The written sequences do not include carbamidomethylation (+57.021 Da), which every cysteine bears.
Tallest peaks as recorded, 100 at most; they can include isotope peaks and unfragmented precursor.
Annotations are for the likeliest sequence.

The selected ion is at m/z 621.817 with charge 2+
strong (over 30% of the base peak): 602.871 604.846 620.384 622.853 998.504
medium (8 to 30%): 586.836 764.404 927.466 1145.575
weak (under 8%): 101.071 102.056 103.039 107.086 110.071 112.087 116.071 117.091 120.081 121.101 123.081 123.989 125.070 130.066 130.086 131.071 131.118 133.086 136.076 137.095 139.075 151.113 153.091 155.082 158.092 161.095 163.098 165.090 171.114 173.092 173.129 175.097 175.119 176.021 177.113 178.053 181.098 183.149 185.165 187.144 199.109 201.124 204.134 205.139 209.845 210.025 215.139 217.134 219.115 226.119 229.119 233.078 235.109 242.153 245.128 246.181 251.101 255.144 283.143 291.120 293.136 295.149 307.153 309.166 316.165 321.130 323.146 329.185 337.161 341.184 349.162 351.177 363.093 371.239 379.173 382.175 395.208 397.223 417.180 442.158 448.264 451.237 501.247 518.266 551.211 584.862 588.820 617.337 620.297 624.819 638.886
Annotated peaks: y1 +R = 175.119; y5 = 518.266; y6 +V = 617.337; y7 +F = 764.404; y8 +Y = 927.466; y9 +A = 998.504; y10 +F = 1145.575; b2 +PF = 245.128; b3 +A = 316.165; y1-NH3 = 158.092; a2 = 217.134; int FAY = 382.175; imm. Q = 101.071; imm. R-NH3 = 112.087; imm. F = 120.081; imm. Y = 136.076
Possible peptides:
* PFAYFVQTGGR (0.99)
Molecular formula: C59H83N15O15
Share of listed intensity explained: 28%
Backbone bonds with an ion: 7 of 10
Measured neutral mass: 1241.619 Da
Order not shown by the fragments: Q7-G10

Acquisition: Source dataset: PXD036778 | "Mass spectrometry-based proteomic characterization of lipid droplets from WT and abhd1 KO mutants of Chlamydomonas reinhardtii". Source species: Chlamydomonas reinhardtii. Conditions of this sample: material: isolated lipid droplets; treatment: nitrogen starvation; genotype: abhd1-1 knockout. The digestion used trypsin. Analysis was carried out on Q Exactive HF.